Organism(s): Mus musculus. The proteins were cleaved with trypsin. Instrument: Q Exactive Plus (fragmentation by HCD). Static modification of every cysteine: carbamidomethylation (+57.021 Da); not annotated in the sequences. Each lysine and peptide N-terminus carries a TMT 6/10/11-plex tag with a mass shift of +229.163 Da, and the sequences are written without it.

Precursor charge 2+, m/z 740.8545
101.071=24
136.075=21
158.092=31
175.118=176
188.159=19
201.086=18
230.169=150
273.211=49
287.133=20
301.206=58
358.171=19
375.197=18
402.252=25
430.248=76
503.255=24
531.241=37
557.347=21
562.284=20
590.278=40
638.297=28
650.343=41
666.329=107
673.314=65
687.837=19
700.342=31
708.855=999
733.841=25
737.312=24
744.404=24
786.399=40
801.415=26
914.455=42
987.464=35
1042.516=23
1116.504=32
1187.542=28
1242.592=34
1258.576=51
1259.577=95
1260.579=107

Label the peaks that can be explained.
708.855 -> precursor-CH4SO²⁺, 175.118 -> y1, 230.169 -> intact tag, 430.248 -> b2, 673.314 -> b4-CH4SO, 301.206 -> b1, 273.211 -> a1, 914.455 -> b6-CH4SO, 590.278 -> b3, 786.399 -> b5-CH4SO, 987.464 -> y8-CH4SO, 1242.592 -> b9-CH4SO, 1116.504 -> y9-CH4SO, 158.092 -> y1-NH3, 402.252 -> a2, 101.071 -> imm(Q), 737.312 -> b4, 503.255 -> y4, 744.404 -> y6, 1042.516 -> b7-CH4SO, 287.133 -> y2-NH3, 562.284 -> a3, 358.171 -> y3-NH3, 375.197 -> y3

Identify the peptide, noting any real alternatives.
AECM[+15.9949]LQQAER - confident

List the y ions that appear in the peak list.
y1, y3, y4 and y6.